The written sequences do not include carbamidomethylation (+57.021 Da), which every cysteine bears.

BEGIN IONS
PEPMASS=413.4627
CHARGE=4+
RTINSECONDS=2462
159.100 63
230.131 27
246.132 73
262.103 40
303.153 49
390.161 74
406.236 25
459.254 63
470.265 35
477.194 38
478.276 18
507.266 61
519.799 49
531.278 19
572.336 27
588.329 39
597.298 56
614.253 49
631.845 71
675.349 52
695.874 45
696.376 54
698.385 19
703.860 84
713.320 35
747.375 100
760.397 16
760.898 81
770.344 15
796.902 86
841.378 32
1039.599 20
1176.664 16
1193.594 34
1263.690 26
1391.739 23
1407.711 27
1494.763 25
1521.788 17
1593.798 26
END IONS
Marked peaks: z1 = 159.10, z2 = 246.13, z3 = 303.15, z4 = 459.25, z4(2+) = 230.13, z5 = 572.34, z8(2+) = 406.24, z10(2+) = 470.27, z11(2+) = 519.80, z12(2+) = 588.33, z13(2+) = 631.85, z14(2+) = 695.87, z15(2+) = 760.40, z15(3+) = 507.27, c2 = 262.10, c3 = 390.16, c4 = 477.19, c5 = 614.25, c6 = 713.32, c7 = 770.34, c8 = 841.38, c12 = 1193.59, c12(2+) = 597.30, c13(2+) = 675.35, c14(2+) = 703.86, c15(2+) = 747.38, z11+H = 1039.60, z12+H = 1176.66, z13+H = 1263.69, z14(2+) 13C = 696.38
Ranked matches:
1. DEQSHVGAAPALRGSR - near certain
Modifications: none
Molecular formula: C67H111N25O24
Calculated monoisotopic mass: 1649.8234 Da
Backbone bonds with an ion: 13 of 15
Protein match: Capping protein inhibiting regulator of actin like (Cracdl, E9Q3M9)
Location: 934-949
Protein's organism: Mus musculus
Order taken from the database: A9-A11

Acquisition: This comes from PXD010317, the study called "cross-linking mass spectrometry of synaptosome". Organism: Mus musculus. Sample details: run type: fraction series; strain: C57BL/6; material: hippocampus; extract: synaptosome fraction; treatment: DSSO cross-linking; fraction: SCX fraction 17. The protease here was trypsin. Mass spectrometer LTQ Orbitrap Elite, fragmentation ETD.